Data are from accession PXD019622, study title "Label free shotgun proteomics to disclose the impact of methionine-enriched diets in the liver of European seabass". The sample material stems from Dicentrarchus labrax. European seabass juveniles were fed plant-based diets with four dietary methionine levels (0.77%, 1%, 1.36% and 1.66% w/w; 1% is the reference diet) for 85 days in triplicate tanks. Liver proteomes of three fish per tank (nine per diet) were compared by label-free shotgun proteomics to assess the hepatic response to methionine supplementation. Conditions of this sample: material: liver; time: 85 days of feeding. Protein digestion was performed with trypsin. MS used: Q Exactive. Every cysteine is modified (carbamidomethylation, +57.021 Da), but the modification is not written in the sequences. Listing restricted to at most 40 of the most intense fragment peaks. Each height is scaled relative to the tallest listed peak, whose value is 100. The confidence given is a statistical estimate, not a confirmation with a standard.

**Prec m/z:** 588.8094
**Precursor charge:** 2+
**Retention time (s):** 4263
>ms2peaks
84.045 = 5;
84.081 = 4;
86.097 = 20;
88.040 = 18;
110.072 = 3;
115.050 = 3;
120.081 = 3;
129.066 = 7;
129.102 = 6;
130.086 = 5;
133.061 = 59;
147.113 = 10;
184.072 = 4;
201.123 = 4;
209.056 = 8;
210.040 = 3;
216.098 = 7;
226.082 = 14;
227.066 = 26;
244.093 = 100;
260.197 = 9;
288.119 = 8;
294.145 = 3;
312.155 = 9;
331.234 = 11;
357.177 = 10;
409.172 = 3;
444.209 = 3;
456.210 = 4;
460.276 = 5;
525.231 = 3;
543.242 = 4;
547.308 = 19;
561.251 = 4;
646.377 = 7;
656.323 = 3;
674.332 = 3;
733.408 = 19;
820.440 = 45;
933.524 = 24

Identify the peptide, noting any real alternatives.
DQLSSVSEALK
Posterior probability: 0.99
Other contenders: none close

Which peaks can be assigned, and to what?
84.045: immonium E-H2O, 84.081: immonium K-NH3, 86.097: immonium L/I, 88.040: a1, 129.102: y1-H2O, 130.086: y1-NH3, 147.113: y1, 201.123: int LS, 216.098: a2, 226.082: b2-H2O, 227.066: b2-NH3, 244.093: b2, 260.197: y2, 288.119: int SEA, 331.234: y3, 357.177: b3, 444.209: b4, 460.276: y4, 547.308: y5, 646.377: y6, 733.408: y7, 820.440: y8, 933.524: y9

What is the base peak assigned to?
Assignment for m/z 244.093: b2, i.e. the first 2 residues (DQ), charge 1+.

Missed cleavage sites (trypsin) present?
Zero missed sites.

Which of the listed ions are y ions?
y1, y2, y3, y4, y5, y6, y7, y8 and y9.

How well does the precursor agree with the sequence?
We calculate m/z 588.8090, so the error is +0.7 ppm.